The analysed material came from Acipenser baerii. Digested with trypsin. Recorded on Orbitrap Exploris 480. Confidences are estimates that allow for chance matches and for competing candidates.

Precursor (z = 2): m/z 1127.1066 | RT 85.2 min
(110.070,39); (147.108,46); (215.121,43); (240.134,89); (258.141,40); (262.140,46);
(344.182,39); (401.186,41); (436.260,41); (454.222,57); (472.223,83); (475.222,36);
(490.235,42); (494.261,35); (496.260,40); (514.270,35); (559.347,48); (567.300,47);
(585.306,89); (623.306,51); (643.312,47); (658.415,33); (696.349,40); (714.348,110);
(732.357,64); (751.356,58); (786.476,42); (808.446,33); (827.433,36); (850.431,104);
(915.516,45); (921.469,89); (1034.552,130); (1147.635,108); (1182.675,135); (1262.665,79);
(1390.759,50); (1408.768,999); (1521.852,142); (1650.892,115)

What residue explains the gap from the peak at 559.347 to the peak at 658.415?
It works out to 99.068, which fits valine (V) (residue mass 99.068).

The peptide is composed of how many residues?
21 amino acid residues.

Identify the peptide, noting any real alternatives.
ASVMTIELPEGPIEQVALIDK, very strong, 99%

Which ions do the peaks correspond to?
1408.768 = y13 | 1521.852 = y14 | 1182.675 = y11 | 1650.892 = y15 | 714.348 = b7-18 | 585.306 = b6-18 | 240.134 = b3-18 | 472.223 = b5-18 | 732.357 = b7 | 623.306 = PEGPIE internal | 1390.759 = y13-18 | 559.347 = y5 | 262.140 = y2 | 915.516 = y8 | 786.476 = y7 | 490.235 = b5 | 258.141 = b3 | 344.182 = TIE internal | 475.222 = MTIE internal | 827.433 = b8-18 | 494.261 = PEGPI internal | 658.415 = y6

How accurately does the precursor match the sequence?
The error is +0.6 ppm relative to the theoretical m/z of 1127.1060.

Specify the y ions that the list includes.
y2, y5, y6, y7, y8, y11, y13, y14 and y15.